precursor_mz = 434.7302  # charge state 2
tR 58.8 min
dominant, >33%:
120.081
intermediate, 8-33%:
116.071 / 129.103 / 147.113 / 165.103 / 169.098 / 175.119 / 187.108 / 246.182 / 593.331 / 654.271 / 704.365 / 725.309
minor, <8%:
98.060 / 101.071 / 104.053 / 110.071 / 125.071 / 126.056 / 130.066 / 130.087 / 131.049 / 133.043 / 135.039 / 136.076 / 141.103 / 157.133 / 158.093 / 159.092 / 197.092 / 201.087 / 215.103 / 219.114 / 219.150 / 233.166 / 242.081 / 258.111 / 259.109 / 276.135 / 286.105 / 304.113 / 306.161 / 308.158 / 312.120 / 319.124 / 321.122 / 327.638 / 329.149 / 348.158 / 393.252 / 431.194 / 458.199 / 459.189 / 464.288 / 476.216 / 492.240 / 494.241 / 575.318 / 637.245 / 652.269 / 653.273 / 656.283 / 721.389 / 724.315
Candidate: FQEAFVK (almost certain, 99%)
PTMs: none
Formula: C42H61N9O11
Calculated mass: 867.4491 Da
Precursor error: -3.7 ppm
Explained intensity: 47%
Cleavages seen: 6 of 6
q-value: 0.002
Specificity: one end was not made by the enzyme
Peaks accounted for: 120.081 imm F, 147.113 y1, 704.365 y6-NH3, 246.182 y2, 593.331 y5, 129.103 y1-H2O, 348.158 int(EAF), 130.087 y1-NH3, 464.288 y4, 393.252 y3, 721.389 y6, 276.135 b2, 459.189 b4-NH3, 201.087 int(EA), 259.109 b2-NH3, 476.216 b4, 575.318 y5-H2O, 219.114 int(AF), 329.149 int(QEA), 258.111 int(QE), 101.071 imm Q

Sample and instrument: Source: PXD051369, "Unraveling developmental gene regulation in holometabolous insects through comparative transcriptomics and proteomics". Species sampled: Bombyx mori. Experimental condition: material: whole animal; time: pupa, day 3 post-pupation; stage: pupa. Digested with trypsin. Instrument = Orbitrap Exploris 480; fragmentation = HCD.